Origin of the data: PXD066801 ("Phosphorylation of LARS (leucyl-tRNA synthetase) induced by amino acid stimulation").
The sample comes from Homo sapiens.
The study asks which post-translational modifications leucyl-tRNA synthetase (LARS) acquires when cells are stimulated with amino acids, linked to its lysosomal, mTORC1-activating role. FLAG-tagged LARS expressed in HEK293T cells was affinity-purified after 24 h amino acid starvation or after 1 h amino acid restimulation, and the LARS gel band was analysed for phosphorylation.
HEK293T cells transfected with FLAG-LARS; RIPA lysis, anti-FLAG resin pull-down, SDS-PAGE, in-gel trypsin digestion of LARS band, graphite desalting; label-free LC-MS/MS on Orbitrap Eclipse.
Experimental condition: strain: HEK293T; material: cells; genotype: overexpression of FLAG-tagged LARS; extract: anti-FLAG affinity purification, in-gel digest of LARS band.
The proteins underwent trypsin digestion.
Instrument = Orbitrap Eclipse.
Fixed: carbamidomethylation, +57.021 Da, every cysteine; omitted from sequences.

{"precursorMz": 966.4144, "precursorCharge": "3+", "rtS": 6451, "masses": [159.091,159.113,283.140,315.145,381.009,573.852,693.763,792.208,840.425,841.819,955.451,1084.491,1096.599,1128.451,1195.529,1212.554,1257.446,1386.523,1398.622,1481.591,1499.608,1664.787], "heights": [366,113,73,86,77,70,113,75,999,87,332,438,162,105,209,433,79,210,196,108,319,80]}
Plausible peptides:
#1 SVMCYKDEDEELWQEDPYEYIR, very likely
Modifications: only the fixed ones | Chemical formula: C127H181N29O45S2 | Calculated mass: 2896.2208 Da | Precursor mass error: +0.2 ppm | Protein match: Importin-8 (IPO8, O15397) | Protein positions: 357-378 | Species: Homo sapiens | Measured neutral mass: 2896.221 Da | Termini: one end was not made by the enzyme
Explained peaks:
* 840.425 = y_6
* 955.451 = y_7
* 1084.491 = y_8
* 1212.554 = y_9
* 1398.622 = y_10
* 1128.451 = b_9
* 1386.523 = b_11
* 693.763 = b_11++
* 1499.608 = b_12
* 1195.529 = y_9-NH3
* 1481.591 = b_12-H2O
* 159.113 = a_2
* 315.145 = int WQ
* 159.091 = W immonium